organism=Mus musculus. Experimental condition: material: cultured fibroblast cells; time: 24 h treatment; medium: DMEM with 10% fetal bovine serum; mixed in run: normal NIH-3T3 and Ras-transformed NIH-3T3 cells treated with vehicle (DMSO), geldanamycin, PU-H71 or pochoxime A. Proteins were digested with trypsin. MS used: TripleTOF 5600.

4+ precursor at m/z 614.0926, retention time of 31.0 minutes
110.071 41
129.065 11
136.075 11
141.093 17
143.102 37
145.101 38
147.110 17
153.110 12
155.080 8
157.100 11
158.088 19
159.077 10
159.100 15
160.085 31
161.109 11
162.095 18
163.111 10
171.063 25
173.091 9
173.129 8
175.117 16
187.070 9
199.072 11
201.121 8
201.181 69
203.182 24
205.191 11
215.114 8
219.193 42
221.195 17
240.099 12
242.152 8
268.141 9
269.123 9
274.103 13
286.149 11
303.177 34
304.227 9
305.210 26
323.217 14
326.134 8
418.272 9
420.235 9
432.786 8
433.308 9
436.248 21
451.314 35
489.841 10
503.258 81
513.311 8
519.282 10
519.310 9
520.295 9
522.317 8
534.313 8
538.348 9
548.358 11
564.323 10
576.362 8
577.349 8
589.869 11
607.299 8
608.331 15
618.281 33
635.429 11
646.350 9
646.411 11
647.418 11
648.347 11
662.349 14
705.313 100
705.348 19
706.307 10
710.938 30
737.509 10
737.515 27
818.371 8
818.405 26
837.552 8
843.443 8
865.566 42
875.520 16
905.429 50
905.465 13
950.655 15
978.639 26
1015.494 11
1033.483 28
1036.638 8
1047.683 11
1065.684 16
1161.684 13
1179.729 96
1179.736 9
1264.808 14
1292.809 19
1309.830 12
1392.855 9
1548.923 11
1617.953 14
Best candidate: (itraq8)-K(itraq8)QISNLQQSISDAEQR
Assignment confidence: 0.99
Elemental formula: C89[13C]14H177N31[15N]2O35; Cleavages seen: 14 of 15; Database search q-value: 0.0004; Protein: Keratin, type II cytoskeletal 1 (KRT1, P04264); Position in protein: 417-432
Annotation:
175.117 y1
274.103 internal SDA
286.149 y2-NH3
303.177 y2
305.210 whole tag
503.258 y4
618.281 y5
705.313 y6
710.938 b7²⁺
737.515 b1
818.405 y7
865.566 b2
905.429 y8
950.655 a3
978.639 b3
1015.494 y9-H2O
1033.483 y9
1047.683 b4-H2O
1065.684 b4
1179.729 b5
1264.808 a6
1292.809 b6
1548.923 b8
1617.953 b9-H2O